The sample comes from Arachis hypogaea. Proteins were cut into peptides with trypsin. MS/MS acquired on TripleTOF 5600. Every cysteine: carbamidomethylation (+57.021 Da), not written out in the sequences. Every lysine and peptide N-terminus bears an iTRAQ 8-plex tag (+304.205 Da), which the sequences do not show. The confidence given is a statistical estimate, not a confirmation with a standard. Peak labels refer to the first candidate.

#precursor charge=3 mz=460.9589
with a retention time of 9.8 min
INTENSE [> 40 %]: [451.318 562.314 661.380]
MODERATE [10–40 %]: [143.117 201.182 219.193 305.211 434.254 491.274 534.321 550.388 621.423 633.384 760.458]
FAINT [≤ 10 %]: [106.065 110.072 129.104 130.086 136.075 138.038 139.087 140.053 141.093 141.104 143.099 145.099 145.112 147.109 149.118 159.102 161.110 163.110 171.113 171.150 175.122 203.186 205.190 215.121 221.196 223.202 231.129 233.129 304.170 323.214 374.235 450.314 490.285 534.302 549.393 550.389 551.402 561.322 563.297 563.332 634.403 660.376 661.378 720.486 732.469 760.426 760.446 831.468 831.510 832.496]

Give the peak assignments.
451.32 = y1, 550.39 = y2, 621.42 = y3, 720.49 = y4, 434.25 = b1, 491.27 = b2, 562.31 = b3, 661.38 = b4, 760.45 = b5, 534.32 = a3, 633.38 = a4, 143.12 = internal AV-CO, 171.11 = internal AV, 305.21 = whole tag

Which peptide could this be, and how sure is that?
EGAVVAVK
Probability correct: 0.99

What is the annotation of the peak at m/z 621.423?
m/z 621.423 is y3: the last 3 residues (AVK), charge 1+.